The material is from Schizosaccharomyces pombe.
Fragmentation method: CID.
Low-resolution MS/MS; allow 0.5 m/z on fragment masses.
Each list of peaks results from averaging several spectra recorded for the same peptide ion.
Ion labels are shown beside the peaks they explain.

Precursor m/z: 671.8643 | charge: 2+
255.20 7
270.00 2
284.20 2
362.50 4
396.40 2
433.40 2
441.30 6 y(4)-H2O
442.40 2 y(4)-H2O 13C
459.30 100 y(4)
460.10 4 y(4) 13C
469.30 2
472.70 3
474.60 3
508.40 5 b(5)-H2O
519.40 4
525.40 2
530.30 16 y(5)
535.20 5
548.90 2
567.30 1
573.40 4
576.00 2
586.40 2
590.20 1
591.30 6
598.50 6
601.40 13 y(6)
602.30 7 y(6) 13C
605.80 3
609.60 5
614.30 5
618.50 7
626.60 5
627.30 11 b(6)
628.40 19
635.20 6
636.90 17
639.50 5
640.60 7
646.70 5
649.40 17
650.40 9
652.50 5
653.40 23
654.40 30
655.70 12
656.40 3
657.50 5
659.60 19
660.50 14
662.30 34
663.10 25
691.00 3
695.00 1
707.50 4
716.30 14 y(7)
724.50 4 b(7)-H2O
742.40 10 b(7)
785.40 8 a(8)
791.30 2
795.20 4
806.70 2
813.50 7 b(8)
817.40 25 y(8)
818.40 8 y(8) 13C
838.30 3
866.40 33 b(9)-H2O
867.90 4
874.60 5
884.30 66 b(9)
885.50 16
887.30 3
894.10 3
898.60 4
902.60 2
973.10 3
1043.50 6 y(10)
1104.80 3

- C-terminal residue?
  K, that is, lysine.

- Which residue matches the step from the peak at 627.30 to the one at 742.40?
  The gap is 115.10, which matches aspartate (D), residue mass 115.03.

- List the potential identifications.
  * EAVLLTDAAPSQK - 99%

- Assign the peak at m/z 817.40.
  Identity of m/z 817.40: y(8) - the last 8 residues (TDAAPSQK), charge 1+.

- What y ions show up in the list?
  y4, y5, y6, y7, y8 and y10.